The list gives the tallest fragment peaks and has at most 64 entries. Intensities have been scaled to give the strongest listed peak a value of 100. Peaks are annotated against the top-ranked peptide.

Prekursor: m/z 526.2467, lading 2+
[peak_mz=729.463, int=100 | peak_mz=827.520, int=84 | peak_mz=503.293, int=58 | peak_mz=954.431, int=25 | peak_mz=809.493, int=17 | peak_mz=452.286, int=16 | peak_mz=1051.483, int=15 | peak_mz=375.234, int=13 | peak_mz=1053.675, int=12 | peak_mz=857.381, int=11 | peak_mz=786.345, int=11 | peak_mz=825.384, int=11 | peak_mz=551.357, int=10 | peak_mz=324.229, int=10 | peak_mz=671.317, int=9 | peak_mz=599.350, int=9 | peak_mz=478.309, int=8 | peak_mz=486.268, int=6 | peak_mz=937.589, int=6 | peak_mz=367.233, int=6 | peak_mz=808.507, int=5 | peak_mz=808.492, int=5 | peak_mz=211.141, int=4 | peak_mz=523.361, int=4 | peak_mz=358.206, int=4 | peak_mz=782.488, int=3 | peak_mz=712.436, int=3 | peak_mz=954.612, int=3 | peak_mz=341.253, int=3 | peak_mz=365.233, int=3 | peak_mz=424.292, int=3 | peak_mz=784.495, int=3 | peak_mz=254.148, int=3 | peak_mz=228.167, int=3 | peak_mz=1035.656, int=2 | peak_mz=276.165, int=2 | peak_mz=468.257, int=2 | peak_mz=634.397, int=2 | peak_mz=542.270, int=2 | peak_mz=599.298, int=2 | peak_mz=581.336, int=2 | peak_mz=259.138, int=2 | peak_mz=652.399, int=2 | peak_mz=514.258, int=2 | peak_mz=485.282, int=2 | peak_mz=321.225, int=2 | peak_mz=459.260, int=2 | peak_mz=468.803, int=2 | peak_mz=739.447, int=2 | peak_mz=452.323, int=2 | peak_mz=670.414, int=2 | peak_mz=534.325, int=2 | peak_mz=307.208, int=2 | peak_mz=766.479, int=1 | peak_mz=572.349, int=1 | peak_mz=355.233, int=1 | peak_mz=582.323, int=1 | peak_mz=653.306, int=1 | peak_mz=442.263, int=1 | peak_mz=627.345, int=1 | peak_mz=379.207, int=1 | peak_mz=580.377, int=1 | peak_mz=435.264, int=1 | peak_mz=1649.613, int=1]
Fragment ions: 379.207 (y3); 542.270 (y4); 653.306 (y5-H2O); 671.317 (y5); 786.345 (y6); 857.381 (y7); 954.431 (y8); 1051.483 (parent)
Best candidate: PPADEYFGR (fairly confident, 90%)
Modifications: none
Calculated mass: 1050.4771 Da
Explained intensity: 14%
Bond coverage: 6 of 8
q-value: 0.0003
Protein's organism: Homo sapiens
Observed mass: 1050.479 Da

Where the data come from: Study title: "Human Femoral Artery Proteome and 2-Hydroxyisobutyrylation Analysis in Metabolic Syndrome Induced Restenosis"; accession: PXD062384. In terms of species, the sample is from Homo sapiens. The protein sample was treated with trypsin for digestion. For these measurements the instrument was timsTOF Pro. Peaks come from MaxQuant's processed lists, in which most multiply charged fragments are given as 1+.